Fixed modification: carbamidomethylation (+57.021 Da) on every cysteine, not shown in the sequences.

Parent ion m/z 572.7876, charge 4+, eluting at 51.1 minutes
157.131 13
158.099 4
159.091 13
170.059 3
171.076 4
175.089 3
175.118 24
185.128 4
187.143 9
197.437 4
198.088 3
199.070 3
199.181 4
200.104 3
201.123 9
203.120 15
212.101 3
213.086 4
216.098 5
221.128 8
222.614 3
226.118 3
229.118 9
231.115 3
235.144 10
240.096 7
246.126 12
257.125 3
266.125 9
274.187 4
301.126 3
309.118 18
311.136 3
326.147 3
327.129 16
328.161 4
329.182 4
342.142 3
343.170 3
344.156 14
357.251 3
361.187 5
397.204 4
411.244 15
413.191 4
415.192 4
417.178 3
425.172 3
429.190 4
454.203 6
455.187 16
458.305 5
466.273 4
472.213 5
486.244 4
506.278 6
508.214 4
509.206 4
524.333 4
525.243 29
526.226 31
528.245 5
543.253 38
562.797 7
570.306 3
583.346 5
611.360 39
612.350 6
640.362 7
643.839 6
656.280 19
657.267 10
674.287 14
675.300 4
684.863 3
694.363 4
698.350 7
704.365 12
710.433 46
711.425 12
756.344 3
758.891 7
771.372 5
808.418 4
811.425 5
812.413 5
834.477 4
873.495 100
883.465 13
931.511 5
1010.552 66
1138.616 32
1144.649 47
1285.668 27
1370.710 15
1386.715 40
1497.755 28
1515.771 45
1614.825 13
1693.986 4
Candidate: QSQQAMVETFGAHYVSLHVR [0.99]
Modified residues: none
Precursor mass error: +2.0 ppm
Explained intensity: 67%
Bond coverage: 17 of 19
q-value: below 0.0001
Observed mass: 2287.121 Da
Ion assignments: y7 (873.495), y8 (1010.552), y6 (710.433), y13 (1515.771), y12 (1386.715), y5 (611.360), b5 (543.253), y10 (1138.616), b5-NH3 (526.226), b5-H2O (525.243), y13-H2O (1497.755), y11 (1285.668), y1 (175.118), b6-H2O (656.280), b3-NH3 (327.129), b4-NH3 (455.187), MV-CO internal (203.120), y3 (411.244), b6 (674.287), b3 (344.156), y14 (1614.825), b6-NH3 (657.267), VE internal (229.118), SL internal (201.123), GAH internal (266.125), b4-H2O (454.203), b2 (216.098), b4 (472.213), y2 (274.187), y4 (524.333), SQQA internal (415.192), GAHY internal (429.190), QQA internal (328.161), FGAH internal (413.191), b7-NH3 (756.344), y12-H2O++ (684.863), MV internal (231.115), b3-H2O (326.147), b2-NH3 (199.070), QA internal (200.104), QQ internal (257.125), b2-H2O (198.088)

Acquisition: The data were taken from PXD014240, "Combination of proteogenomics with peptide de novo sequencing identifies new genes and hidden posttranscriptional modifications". This sample is of Sordaria macrospora origin. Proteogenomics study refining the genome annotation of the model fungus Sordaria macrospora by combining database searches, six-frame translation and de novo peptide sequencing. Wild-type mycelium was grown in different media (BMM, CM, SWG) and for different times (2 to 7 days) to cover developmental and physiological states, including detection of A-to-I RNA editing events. The sample: strain: R19027 (wild type); genotype: wild type; genome: PRJNA391581; material: mycelium; time: 7 days; medium: BMM liquid medium; method: trypsin digestion, pH 8. Digestion: trypsin.